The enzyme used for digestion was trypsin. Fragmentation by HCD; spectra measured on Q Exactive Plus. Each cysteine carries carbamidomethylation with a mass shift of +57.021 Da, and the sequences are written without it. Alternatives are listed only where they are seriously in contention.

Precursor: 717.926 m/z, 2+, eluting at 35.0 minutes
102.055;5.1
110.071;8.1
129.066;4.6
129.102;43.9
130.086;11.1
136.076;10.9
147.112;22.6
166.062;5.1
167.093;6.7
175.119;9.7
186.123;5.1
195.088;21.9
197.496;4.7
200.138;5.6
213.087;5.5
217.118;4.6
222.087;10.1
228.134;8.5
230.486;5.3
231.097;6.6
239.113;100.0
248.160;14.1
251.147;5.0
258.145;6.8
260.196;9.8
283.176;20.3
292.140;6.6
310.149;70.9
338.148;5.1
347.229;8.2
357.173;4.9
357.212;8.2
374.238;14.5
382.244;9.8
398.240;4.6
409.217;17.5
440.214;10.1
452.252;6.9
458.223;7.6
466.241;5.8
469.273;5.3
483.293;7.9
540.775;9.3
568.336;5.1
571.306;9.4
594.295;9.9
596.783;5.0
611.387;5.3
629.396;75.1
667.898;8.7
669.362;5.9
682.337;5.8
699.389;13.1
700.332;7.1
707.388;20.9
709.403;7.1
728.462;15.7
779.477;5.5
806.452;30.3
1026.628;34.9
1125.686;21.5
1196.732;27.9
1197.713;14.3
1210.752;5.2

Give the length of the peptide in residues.
It has 14 residues.

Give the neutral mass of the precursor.
In daltons, 1433.837, from (m/z − 1.00728) × 2.

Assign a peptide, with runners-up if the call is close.
THAVGQIVPGKVTK
Estimated confidence: 99%
Not ruled out: none in contention

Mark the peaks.
239.113	b2+
629.396	y6+
310.149	b3+
129.102	y1-H2O+
1026.628	y10+
806.452	b8+
1196.732	y12+
147.112	y1+
1125.686	y11+
707.388	b7+
283.176	int. PGK
409.217	b4+
728.462	y7+
248.160	y2+
130.086	y1-NH3+
594.295	b6+
382.244	int. VPGK
228.134	int. AVG
347.229	y3+
110.071	Imm-H
483.293	int. PGKVT
709.403	p-NH3++
452.252	b9++
292.140	b3-H2O+
466.241	b5+
611.387	y6-H2O+
186.123	int. GK
398.240	int. VGQI

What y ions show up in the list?
y1, y2, y3, y6, y7, y10, y11 and y12.

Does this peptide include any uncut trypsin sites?
Yes, 1; the enzyme did not cut after K11.

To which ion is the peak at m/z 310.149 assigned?
Ion: b3+. m/z: 310.149. Corresponds to the first 3 residues (THA), charge 1+.